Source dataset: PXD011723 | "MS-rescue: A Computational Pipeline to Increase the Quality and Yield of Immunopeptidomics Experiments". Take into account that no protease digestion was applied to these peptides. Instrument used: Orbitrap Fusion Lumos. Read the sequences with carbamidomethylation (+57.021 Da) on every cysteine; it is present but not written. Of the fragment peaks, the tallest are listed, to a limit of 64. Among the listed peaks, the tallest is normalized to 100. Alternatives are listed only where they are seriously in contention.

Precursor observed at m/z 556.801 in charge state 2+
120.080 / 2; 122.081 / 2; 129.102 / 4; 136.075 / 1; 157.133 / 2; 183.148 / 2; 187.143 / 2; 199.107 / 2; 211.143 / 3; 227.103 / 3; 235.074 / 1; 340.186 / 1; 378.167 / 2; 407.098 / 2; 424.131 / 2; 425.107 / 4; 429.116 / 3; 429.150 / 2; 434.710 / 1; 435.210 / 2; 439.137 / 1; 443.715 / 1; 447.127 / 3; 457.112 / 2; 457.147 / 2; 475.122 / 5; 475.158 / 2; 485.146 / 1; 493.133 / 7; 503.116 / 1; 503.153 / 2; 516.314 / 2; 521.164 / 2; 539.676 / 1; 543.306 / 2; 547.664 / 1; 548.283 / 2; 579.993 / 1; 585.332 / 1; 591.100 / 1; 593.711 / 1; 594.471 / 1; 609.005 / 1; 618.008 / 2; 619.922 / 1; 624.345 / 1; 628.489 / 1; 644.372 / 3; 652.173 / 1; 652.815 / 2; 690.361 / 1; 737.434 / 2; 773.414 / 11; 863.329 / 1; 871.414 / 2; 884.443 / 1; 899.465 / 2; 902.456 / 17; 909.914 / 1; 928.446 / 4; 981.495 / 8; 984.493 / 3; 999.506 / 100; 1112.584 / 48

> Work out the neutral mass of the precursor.
1111.587 Da [(m/z − 1.00728) × 2].

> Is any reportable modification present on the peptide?
Negative.

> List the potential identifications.
LPEEQDRLL
ID confidence: high

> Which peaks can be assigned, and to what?
999.506 -> y(8), 1112.584 -> precursor, 902.456 -> y(7), 773.414 -> y(6), 981.495 -> b(8), 644.372 -> y(5), 211.143 -> b(2), 227.103 -> int PE, 183.148 -> a(2), 548.283 -> precursor-NH3(2+), 199.107 -> int PE-CO, 516.314 -> y(4), 884.443 -> y(7)-H2O, 434.710 -> b(7)(2+), 340.186 -> b(3)

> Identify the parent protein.
Kinesin-like protein KIF15 (KIF15, Q9NS87), residues 482 to 490.

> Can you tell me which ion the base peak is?
m/z 999.506 = y(8); the last 8 residues (PEEQDRLL), charge 1+.